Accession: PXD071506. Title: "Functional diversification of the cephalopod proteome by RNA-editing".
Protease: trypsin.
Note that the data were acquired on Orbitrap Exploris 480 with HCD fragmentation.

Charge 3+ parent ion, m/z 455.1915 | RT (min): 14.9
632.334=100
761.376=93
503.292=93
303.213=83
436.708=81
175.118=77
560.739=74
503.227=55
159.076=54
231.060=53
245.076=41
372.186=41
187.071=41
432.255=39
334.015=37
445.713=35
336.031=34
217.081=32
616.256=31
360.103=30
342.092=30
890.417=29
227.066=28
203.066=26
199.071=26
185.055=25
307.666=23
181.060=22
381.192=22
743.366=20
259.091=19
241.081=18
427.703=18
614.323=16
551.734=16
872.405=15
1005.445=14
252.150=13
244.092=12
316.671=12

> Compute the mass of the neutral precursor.
1362.553 Da, obtained as 3 × (m/z − 1.00728).

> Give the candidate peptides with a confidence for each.
GGEDDEEEAEKR (near certain, 99%)

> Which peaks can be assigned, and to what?
175.118 y1 | 303.213 y2 | 432.255 y3 | 503.292 y4 | 252.150 y4++ | 632.334 y5 | 316.671 y5++ | 761.376 y6 | 381.192 y6++ | 890.417 y7 | 445.713 y7++ | 1005.445 y8 | 503.227 y8++ | 560.739 y9++ | 244.092 b3 | 614.323 y5-H2O | 307.666 y5-H2O++ | 743.366 y6-H2O | 372.186 y6-H2O++ | 872.405 y7-H2O | 436.708 y7-H2O++ | 551.734 y9-H2O++ | 616.256 y10-H2O++ | 159.076 int. GE-CO | 187.071 int. GE | 203.066 int. DD-CO | 217.081 int. ED-CO | 227.066 int. ED-H2O | 231.060 int. DD | 241.081 int. EE-H2O | 245.076 int. ED | 259.091 int. EE | 342.092 int. EDD-H2O | 360.103 int. EDD

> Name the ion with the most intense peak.
m/z 632.334 is assigned as y5, that is, the last 5 residues (EAEKR), charge 1+.